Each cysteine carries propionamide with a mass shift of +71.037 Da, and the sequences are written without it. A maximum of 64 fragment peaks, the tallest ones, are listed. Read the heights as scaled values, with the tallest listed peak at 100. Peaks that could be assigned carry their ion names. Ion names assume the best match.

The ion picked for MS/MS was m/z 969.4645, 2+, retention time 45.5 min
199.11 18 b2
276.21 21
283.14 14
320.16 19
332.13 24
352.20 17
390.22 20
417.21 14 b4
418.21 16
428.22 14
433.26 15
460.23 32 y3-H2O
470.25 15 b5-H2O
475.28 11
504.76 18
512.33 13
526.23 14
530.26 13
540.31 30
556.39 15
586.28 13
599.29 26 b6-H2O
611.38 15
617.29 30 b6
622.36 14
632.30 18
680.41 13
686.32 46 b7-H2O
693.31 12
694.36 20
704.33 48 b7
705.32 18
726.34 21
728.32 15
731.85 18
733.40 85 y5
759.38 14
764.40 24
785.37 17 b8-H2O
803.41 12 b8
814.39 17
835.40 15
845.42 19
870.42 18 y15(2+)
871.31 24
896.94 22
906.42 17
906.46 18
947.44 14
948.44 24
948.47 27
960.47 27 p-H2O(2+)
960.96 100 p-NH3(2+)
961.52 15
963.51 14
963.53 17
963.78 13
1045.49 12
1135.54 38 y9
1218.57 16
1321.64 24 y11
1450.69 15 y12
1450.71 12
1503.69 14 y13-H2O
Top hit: TPAFAESVTEGDVRW(+15.99)EK
Conf.: 0.30
Other contenders: something else (confidence 0.70)
Observed mass: 1936.914 Da

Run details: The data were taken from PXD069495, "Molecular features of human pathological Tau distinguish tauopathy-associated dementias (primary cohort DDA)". Organism(s): Homo sapiens. Conditions of this sample: material: cerebral cortex; clinical group: chronic traumatic encephalopathy; extract: sarkosyl-insoluble fraction. Digestion was done with trypsin. Data acquired on timsTOF Pro.